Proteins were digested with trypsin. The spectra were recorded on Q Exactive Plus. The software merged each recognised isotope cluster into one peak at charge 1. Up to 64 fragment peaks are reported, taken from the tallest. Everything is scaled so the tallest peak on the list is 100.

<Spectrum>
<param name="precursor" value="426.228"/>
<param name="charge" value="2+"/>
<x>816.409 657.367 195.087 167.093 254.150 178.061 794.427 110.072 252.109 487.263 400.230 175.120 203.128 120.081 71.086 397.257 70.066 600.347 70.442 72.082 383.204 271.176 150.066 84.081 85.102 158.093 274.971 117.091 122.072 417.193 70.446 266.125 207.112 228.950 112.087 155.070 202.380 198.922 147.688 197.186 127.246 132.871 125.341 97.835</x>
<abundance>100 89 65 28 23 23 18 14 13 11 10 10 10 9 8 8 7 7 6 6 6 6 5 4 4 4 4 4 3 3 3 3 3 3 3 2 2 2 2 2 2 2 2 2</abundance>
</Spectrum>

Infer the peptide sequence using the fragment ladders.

The precursor's neutral mass is 850.441 Da, given m/z 426.228 and charge 2+.

y ions: C-terminus first, starting mass water plus a proton (19.018):
y1 175.120: +156.102 = R
y(n) 400.230: +225.110 = perhaps P + Q (order unknown)
y(n) 487.263: +87.033 = S
y(n) 600.347: +113.084 = L/I
y(n) 657.367: +57.020 = G
y(n) 794.427: +137.060 = H
Remainder from the last y ion to MH+: 57.02 = G

b series read N-terminus first; origin at a proton (1.007):
b2 195.087: +194.080 = perhaps G + H (order unknown)
b3 252.109: +57.022 = G

Result: GHGLS[225.110]R, incomplete where a mass is shown. L stands for leucine or isoleucine, which have the same mass.

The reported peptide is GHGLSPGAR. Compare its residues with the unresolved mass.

- PGA: calculated 225.111, observed 225.110
Its calculated mass is 850.441 Da, and the precursor gives 850.441.

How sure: near certain, 99%
What each peak is: y7 = 657.367, b2 = 195.087, a2 = 167.093, y8 = 794.427, H immonium = 110.072, b3 = 252.109, y5 = 487.263, y4 = 400.230, y1 = 175.120, P immonium = 70.066, y6 = 600.347, y4-NH3 = 383.204, y1-NH3 = 158.093, R-NH3 immonium = 112.087